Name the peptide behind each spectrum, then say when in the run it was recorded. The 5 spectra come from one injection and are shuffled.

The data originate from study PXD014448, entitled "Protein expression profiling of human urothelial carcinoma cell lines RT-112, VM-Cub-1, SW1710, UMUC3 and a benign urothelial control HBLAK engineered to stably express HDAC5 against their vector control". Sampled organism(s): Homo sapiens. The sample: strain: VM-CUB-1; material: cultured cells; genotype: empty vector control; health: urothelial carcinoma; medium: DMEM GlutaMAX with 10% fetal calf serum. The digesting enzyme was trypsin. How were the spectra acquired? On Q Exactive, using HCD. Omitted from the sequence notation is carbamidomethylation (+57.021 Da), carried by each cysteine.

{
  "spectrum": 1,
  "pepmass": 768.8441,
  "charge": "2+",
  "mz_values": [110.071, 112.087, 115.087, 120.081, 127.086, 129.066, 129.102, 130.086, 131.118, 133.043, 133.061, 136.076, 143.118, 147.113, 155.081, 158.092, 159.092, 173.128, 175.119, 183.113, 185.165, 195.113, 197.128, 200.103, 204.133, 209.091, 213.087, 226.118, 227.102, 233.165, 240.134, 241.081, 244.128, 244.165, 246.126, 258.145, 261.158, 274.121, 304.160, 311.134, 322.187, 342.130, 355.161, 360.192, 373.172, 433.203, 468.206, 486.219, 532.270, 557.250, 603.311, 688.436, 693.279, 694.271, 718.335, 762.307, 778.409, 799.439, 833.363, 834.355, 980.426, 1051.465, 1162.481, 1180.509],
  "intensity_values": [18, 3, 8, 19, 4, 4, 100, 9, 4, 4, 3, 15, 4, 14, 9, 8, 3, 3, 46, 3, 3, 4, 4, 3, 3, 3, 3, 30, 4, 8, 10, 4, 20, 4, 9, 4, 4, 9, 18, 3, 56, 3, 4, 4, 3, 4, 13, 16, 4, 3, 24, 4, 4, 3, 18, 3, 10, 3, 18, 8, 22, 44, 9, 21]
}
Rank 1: (+42.01)-ADKEAFDDAVEER - very high, 99%
Assigned peaks:
y1 175.119
y2 304.160
y3 433.203
y4 532.270
y5 603.311
y6 718.335
y7 833.363
y8 980.426
y9 1051.465
y10 1180.509
b4 486.219
b5 557.250
y1-NH3 158.092
b4-H2O 468.206
internal-DKE-H2O 355.161
internal-DKE 373.172
imm. R-NH3 112.087
imm. F 120.081
Eluted at 36.9 min

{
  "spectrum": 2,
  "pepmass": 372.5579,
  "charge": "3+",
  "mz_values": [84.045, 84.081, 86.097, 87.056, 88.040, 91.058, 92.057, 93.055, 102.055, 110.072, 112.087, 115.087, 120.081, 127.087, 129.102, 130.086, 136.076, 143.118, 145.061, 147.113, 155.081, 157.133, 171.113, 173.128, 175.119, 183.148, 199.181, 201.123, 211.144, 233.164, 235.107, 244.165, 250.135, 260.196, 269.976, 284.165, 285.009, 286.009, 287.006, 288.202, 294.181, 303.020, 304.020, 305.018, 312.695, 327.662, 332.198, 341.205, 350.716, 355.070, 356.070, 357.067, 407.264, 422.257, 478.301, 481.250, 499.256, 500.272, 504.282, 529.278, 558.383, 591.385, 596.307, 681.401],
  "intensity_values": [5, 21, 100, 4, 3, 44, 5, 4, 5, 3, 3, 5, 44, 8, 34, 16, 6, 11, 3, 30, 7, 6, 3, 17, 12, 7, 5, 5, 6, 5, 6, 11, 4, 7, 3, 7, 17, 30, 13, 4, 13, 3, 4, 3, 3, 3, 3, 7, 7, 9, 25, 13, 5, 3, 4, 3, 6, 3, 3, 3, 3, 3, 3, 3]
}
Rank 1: GGLRDPLIFK - very high, 99%
Assigned peaks:
y1 147.113
y2 294.181
y3 407.264
b5 499.256
b5++ 250.135
y1-H2O 129.102
y1-NH3 130.086
b5-H2O 481.250
a2 87.056
imm. K-NH3 84.081
imm. L/I 86.097
imm. D 88.040
imm. R-NH3 112.087
imm. F 120.081
Eluted at 37.8 min

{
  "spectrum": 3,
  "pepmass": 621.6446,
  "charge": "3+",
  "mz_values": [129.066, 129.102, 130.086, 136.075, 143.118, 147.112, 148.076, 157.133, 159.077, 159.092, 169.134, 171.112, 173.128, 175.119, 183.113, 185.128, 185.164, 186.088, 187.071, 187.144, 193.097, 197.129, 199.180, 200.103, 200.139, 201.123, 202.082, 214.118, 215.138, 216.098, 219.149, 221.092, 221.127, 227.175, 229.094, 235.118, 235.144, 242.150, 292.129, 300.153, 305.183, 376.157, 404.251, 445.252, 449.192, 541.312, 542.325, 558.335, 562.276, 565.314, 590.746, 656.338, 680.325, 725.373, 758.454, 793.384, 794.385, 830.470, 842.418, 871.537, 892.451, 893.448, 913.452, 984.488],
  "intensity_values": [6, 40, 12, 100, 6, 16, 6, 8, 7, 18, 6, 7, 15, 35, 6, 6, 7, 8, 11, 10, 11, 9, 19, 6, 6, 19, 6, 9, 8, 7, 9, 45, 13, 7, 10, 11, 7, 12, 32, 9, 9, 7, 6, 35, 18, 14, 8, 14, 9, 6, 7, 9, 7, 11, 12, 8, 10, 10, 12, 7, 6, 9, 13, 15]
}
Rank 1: YGALVNNFAAWDHVSAK - very high, 99%
Assigned peaks:
y1 147.112
y3 305.183
y4 404.251
y5 541.312
y6 656.338
y7 842.418
y8 913.452
y9 984.488
y12++ 680.325
b2 221.092
b3 292.129
y1-H2O 129.102
y1-NH3 130.086
y2-H2O 200.139
y2-NH3 201.123
a2 193.097
internal-GA 129.066
internal-AL-CO 157.133
internal-SA 159.077
internal-AL 185.128
internal-VN 214.118
internal-NN 229.094
internal-GAL 242.150
imm. Y 136.075
imm. W 159.092
Eluted at 66.4 min

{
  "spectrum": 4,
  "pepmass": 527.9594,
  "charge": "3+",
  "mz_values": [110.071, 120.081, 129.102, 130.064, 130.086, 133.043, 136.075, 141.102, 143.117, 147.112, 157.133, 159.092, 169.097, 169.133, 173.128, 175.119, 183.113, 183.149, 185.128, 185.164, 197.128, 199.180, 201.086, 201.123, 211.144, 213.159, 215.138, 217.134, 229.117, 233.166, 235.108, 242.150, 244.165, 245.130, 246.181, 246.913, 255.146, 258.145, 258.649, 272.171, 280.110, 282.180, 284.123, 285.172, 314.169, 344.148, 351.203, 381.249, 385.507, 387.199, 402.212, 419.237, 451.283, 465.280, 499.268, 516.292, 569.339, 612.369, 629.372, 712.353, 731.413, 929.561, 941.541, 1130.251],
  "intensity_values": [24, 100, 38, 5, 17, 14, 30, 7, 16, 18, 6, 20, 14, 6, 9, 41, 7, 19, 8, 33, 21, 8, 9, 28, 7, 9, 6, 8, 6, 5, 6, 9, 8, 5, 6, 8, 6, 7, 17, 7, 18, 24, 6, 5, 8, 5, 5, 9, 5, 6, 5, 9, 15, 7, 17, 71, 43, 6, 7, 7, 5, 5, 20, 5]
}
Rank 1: VTVEDPALQIPPFR - very high, 99%
Assigned peaks:
y1 175.119
y3 419.237
y4 516.292
y4++ 258.649
y5 629.372
y8 941.541
b2 201.123
b7 712.353
y3-NH3 402.212
y4-NH3 499.268
b2-H2O 183.113
b3-H2O 282.180
a2 173.128
internal-DPA 284.123
imm. F 120.081
Eluted at 92.1 min

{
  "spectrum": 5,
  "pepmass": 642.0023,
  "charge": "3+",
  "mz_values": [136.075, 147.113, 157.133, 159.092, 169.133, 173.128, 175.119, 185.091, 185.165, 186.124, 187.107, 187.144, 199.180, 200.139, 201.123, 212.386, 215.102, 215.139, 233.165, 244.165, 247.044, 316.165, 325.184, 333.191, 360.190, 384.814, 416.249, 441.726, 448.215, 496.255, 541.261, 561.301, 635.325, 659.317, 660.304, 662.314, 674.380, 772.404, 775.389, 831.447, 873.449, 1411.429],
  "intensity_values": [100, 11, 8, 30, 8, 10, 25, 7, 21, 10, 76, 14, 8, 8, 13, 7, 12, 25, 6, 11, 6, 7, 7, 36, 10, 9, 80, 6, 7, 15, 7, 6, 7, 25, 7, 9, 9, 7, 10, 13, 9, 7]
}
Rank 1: DVFGKDLIYTLYYWK - very high, 99%
Assigned peaks:
y1 147.113
y2 333.191
y3 496.255
y4 659.317
y5 772.404
y6 873.449
b2 215.102
b6 662.314
y2-NH3 316.165
a2 187.107
internal-GK 186.124
internal-TL-CO 187.144
internal-TL 215.139
internal-FGKD 448.215
internal-YTLY 541.261
imm. Y 136.075
imm. W 159.092
Eluted at 116.1 min